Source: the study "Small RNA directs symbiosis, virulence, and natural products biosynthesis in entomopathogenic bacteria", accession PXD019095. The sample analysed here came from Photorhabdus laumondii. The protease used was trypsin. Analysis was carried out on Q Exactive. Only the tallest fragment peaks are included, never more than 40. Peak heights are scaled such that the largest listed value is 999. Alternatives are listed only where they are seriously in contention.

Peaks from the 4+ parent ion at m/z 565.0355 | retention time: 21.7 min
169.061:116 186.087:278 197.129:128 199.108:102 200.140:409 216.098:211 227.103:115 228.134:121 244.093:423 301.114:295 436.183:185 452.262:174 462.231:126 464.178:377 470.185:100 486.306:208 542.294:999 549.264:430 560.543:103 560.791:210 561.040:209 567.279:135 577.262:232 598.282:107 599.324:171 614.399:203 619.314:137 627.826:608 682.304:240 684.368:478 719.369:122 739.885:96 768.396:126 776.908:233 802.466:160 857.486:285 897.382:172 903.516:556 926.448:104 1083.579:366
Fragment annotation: 186.087: internal-QG, 199.108: internal-PE-CO, 216.098: a2+, 227.103: internal-PE, 244.093: b2+, 301.114: b3+, 436.183: a4+, 462.231: internal-GYLQ, 464.178: b4+, 470.185: internal-PEGAD, 486.306: y4+, 542.294: y10++, 549.264: a5+, 577.262: b5+, 598.282: internal-PEGADK, 614.399: y5+, 619.314: y12-NH3++, 627.826: y12++, 684.368: y13++, 739.885: y14-NH3++, 768.396: y15-NH3++, 776.908: y15++, 857.486: y8+, 1083.579: y10+
Peptide: NEGYLQGQLGNPEGADKPNKK (0.99)
Chemical formula: C96H153N29O34
Calculated mass: 2256.1135 Da
Precursor mass error: -0.3 ppm
Backbone bonds with an ion: 11 of 20
Protein: Fructose-bisphosphate aldolase (fbaA, A0A6L9JJG4)
Position in protein: 306-326
Taxon: Photorhabdus laumondii
Observed mass: 2256.113 Da
Order not fixed by the main ion series: N1-E2, G7-Q8, G10-N11, P12-E13, G14-D16, P18-K21